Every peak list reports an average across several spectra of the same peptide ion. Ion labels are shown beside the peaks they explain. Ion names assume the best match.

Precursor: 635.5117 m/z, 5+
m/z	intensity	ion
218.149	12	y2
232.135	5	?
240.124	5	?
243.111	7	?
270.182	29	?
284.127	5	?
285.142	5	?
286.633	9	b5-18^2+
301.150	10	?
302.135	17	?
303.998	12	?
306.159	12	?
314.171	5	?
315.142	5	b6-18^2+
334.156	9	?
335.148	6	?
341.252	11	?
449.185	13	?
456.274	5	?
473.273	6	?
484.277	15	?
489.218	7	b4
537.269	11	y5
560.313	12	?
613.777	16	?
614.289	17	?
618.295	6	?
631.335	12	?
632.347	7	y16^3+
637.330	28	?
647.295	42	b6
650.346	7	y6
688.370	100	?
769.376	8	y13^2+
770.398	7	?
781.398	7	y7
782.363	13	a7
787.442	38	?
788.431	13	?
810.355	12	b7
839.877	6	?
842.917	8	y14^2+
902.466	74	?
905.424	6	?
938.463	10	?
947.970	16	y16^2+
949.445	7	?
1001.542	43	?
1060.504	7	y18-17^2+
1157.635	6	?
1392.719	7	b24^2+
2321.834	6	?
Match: RSMNTGYAGVQNPLFFKENTHMLFGDAK [probable]
Modifications: none; Calculated mass: 3172.5223 Da; Matched intensity: 23%; Protein's organism: Escherichia coli; Stretches of unproven order: R1-N4, T5-G6, A8-N12, P13-L14, F16-H21, G25-D26, A27-K28

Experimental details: Sample from Escherichia coli. The spectra were recorded with HCD fragmentation.